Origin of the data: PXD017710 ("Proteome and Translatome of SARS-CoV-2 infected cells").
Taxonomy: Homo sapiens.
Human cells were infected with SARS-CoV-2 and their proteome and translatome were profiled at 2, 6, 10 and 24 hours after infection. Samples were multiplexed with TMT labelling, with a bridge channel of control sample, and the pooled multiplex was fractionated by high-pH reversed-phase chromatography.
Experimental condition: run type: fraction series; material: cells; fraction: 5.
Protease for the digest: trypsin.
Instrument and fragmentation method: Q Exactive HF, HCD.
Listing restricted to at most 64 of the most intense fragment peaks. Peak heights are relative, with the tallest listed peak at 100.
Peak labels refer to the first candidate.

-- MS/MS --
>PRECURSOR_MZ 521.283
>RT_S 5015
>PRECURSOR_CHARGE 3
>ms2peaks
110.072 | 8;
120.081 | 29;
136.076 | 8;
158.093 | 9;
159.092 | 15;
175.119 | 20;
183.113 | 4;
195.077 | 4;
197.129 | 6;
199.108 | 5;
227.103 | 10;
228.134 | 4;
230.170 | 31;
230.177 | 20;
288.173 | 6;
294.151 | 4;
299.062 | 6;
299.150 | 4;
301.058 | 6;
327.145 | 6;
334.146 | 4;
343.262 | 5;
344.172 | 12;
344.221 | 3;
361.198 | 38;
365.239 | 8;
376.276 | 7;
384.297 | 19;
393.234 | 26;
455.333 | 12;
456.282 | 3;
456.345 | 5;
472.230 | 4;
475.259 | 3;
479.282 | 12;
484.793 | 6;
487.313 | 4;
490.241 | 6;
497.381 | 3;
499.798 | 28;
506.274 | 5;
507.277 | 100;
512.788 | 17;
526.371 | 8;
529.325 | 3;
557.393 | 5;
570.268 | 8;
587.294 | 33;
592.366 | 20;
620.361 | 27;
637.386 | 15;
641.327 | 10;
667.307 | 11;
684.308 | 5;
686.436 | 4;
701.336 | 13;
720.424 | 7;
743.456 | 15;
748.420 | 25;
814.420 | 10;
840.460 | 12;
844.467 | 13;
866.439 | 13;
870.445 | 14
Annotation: 507.277 -> b2, 361.198 -> y2, 587.294 -> y4, 230.170 -> intact tag, 620.361 -> b3, 393.234 -> b1, 748.420 -> b4, 592.366 -> a3, 175.119 -> y1, 159.092 -> Imm-W, 701.336 -> y5, 479.282 -> a2, 344.172 -> y2-17, 814.420 -> y6, 227.103 -> PE internal, 158.093 -> y1-17, 365.239 -> a1, 136.076 -> Imm-Y, 570.268 -> y4-17, 720.424 -> a4, 490.241 -> y3, 199.108 -> PE-28 internal, 684.308 -> y5-17, 472.230 -> y3-18, 294.151 -> y4^2+, 228.134 -> NL internal
Peptide call: [TMT6plex]-YNLQLNPEWR
How sure: 99%
Other possibilities: -
Chemical formula: C69[13C]4H109N18[15N]O19 | Explained intensity: 57% | Cleavages seen: 9 of 9 | Taxon: Homo sapiens | Measured neutral mass: 1560.827 Da